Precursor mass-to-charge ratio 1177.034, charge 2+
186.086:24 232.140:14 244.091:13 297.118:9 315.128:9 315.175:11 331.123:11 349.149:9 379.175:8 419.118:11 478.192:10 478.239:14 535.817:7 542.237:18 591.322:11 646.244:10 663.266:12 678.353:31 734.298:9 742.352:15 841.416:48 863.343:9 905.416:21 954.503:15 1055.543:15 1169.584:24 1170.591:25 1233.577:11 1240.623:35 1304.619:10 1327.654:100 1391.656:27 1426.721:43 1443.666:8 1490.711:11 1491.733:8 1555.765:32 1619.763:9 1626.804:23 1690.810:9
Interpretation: ANFSNEAEVSANTIYSLYM(ox)GR
Certainty: secure
PTMs: oxidation on M19
Explained intensity: 94%
Peak assignments:
m/z 1327.654: y12-CH4SO
m/z 841.416: y7-CH4SO
m/z 1426.721: y13-CH4SO
m/z 1240.623: y11-CH4SO
m/z 1555.765: y14-CH4SO
m/z 678.353: y6-CH4SO
m/z 1391.656: y12
m/z 1170.591: y10-CH4SO 13C
m/z 186.086: b2
m/z 1169.584: y10-CH4SO
m/z 1626.804: y15-CH4SO
m/z 905.416: y7
m/z 542.237: y4
m/z 742.352: y6
m/z 1055.543: y9-CH4SO
m/z 954.503: y8-CH4SO
m/z 478.239: y4-CH4SO
m/z 232.140: y2
m/z 663.266: b6
m/z 591.322: y5-CH4SO
m/z 1490.711: y13
m/z 331.123: int. SNE
m/z 1233.577: y10
m/z 315.175: y3-CH4SO
m/z 646.244: b6-NH3
m/z 1304.619: y11
m/z 478.192: int. FSNE
m/z 349.149: int. NFS
m/z 863.343: b8
m/z 297.118: int. NEA-H2O
m/z 315.128: int. NEA
m/z 1690.810: y15
m/z 1619.763: y14
m/z 734.298: b7
m/z 379.175: y3

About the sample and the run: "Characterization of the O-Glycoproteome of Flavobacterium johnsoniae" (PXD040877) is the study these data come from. In terms of species, the sample is from Flavobacterium johnsoniae UW101. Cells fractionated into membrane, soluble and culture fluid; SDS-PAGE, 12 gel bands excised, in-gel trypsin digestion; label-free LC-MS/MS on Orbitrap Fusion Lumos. Experimental condition: strain: UW101; material: soluble fraction; extract: SDS-PAGE gel bands, trypsin digest. Enzyme used for proteolysis: trypsin. Instrument for these spectra: Orbitrap Fusion Lumos.